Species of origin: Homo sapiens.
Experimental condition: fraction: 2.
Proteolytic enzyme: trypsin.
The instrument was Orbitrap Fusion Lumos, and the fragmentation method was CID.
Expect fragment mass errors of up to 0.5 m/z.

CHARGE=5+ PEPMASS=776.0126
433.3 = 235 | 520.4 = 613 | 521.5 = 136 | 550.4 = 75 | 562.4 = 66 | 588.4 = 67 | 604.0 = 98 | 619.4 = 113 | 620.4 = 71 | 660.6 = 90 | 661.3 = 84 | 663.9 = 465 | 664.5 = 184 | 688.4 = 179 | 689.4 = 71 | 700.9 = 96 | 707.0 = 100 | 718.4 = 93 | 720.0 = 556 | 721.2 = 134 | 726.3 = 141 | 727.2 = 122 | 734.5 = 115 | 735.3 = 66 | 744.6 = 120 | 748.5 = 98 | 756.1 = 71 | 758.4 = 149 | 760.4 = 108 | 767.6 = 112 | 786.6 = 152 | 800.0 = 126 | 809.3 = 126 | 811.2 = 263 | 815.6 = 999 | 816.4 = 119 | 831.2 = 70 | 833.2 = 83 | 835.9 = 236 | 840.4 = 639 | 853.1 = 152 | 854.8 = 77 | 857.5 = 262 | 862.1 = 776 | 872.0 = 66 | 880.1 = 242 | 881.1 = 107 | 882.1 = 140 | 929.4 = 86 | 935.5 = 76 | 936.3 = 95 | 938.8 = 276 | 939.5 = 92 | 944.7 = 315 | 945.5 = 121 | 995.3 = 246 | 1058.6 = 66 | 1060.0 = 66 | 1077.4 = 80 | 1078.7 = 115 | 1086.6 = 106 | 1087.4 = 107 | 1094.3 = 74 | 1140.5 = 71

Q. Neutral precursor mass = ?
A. First m/z − 1.00728, then × 5: 3875.027 Da.

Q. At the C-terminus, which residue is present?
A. Lysine, written K.

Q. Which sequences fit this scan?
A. {"(tmt)-K(tmt)LM(ox)SSNSTDLPLNIEC(cam)FMNDK(tmt)DVSGK(tmt)": "high"}

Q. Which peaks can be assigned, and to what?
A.
  433.3 y2
  520.4 y3
  521.5 y3 isotope
  604.0 y7^2+
  619.4 y4
  720.0 b9^2+
  734.5 y5
  735.3 y5 isotope
  800.0 y10^2+
  938.8 b13^2+
  944.7 y12^2+
  995.3 b14^2+

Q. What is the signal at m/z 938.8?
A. The peak at m/z 938.8 belongs to b13^2+, i.e. the first 13 residues (KLMSSNSTDLPLN), charge 2+.

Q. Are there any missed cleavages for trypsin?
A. The missed-cleavage count is 2, with no cut after K1 and K21.

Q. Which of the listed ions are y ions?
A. y2, y3, y4, y5, y7, y10 and y12.

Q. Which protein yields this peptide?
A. Heat shock protein 105 kDa (HSPH1, Q92598), residues 275 to 300.